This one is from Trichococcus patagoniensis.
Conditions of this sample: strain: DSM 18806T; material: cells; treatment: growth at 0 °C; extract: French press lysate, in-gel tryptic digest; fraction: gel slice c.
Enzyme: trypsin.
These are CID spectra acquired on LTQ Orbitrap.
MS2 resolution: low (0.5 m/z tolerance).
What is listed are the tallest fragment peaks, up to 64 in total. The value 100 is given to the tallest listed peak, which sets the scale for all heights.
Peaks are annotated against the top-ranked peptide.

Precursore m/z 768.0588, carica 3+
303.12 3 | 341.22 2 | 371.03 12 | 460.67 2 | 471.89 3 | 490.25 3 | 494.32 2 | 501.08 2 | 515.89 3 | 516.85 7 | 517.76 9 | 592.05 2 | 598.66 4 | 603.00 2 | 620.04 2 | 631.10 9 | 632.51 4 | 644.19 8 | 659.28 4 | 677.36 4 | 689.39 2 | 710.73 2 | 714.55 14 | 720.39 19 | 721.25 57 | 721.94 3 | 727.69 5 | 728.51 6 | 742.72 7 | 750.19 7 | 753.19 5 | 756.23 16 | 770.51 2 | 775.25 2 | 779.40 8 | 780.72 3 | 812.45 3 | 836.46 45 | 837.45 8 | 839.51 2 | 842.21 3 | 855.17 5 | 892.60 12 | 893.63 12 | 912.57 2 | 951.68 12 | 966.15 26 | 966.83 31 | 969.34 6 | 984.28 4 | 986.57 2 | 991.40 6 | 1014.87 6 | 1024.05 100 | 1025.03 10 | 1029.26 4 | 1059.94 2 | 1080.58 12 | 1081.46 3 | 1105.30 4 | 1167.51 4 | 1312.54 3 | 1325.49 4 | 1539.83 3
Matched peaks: 303.12 is y2 +RK | 516.85 is y9^2+ | 779.40 is y13^2+ | 836.46 is y14^2+ +N | 892.60 is y15^2+ +L | 966.83 is y16^2+ +F | 1024.05 is y17^2+ +D | 1080.58 is y18^2+ +I | 371.03 is b4 | 631.10 is b6 +FL
Potential peptides: {"AAIDFLNNTFYNVQTTADRK": "99%"}
Mods: none; Molecular formula: C102H156N28O33; Calculated monoisotopic mass: 2301.1390 Da; Precursor error: +6.8 ppm; Bond coverage: 8 of 19; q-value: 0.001; Protein: Glucose-6-phosphate isomerase (pgi, A0A2T5IJ61); Order not shown by the fragments: N8-Y11, N12-D18, R19-K20